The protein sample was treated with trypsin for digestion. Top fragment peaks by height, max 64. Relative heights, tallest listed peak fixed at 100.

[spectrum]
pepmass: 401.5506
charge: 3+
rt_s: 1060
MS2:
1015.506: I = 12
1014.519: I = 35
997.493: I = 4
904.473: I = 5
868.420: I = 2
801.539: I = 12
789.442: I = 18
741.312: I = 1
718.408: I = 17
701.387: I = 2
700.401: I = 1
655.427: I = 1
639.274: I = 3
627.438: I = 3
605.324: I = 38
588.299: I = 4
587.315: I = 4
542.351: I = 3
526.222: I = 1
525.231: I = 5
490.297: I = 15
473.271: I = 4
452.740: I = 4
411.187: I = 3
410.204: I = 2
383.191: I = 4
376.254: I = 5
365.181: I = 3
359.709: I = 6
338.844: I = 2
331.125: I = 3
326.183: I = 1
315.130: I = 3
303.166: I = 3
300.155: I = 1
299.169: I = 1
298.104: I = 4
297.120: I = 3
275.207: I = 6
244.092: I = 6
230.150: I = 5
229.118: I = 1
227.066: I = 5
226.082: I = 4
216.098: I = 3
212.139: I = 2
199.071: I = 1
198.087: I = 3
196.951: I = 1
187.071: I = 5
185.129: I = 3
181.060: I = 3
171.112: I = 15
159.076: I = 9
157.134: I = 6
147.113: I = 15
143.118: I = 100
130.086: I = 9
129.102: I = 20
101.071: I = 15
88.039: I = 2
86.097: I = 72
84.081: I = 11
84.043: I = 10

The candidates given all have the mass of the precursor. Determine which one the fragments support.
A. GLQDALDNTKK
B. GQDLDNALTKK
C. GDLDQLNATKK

The answer is GLQDALDNTKK, option A. Count the b and y ions that match: 13 for A, 4 for B and 3 for C.

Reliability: 0.99
Fragment matches: y1+ +K at 147.113; y2+ +K at 275.207; y3+ +T at 376.254; y4+ +N at 490.297; y5+ +D at 605.324; y5++ at 303.166; y6+ +L at 718.408; y6++ at 359.709; y7+ +A at 789.442; y8+ +D at 904.473; y8++ at 452.740; b2+ +GL at 171.112; b3+ +Q at 299.169; y1-H2O+ at 129.102; y1-NH3+ at 130.086; y4-NH3+ at 473.271; y5-H2O+ at 587.315; y5-NH3+ at 588.299; y6-H2O+ at 700.401; y6-NH3+ at 701.387; y9-H2O+ at 1014.519; y9-NH3+ at 1015.506; a2+ at 143.118; int AL-CO at 157.134; int DA-CO at 159.076; int AL at 185.129; int DA at 187.071; int NT-H2O at 198.087; int TK-H2O at 212.139; int NT at 216.098; int LD at 229.118; int TK at 230.150; int QD at 244.092; int DAL at 300.155; int QDA at 315.130; int DNT at 331.125; imm(Q-NH3) at 84.043; imm(K-NH3) at 84.081; imm(L/I) at 86.097; imm(D) at 88.039; imm(Q) at 101.071